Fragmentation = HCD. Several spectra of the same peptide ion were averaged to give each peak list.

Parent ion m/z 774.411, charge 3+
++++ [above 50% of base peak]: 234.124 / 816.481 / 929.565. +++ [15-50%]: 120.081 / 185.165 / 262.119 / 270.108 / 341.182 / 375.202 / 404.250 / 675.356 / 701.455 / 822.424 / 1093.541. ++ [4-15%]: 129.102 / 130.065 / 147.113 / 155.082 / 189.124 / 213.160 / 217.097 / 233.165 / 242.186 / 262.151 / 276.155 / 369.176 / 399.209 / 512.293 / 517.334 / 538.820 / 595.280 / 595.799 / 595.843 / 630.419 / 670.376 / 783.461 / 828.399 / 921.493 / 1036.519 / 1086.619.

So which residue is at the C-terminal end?
K = lysine.

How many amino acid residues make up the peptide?
A total of 20 residues.

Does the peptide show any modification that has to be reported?
Yes: oxidation on M8.

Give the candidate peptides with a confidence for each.
QDVLGDLM(ox)SRNFIDAIIKEK
Estimated confidence: 99%

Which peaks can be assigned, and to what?
y7 = 816.481, y8 = 929.565, imm F = 120.081, y6 = 701.455, y3 = 404.250, internal NFI = 375.202, y4 = 517.334, y1-H2O = 129.102, y10++ = 595.843, y2 = 276.155, y5 = 630.419, y1 = 147.113, y2-NH3++ = 130.065, y9++ = 538.820

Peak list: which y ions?
y1, y2, y3, y4, y5, y6, y7, y8, y9 and y10.

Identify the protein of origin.
Trigger factor (tig, P0A850), residues 64 to 83.

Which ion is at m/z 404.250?
What appears at m/z 404.250 is y3, namely the last 3 residues (KEK), charge 1+.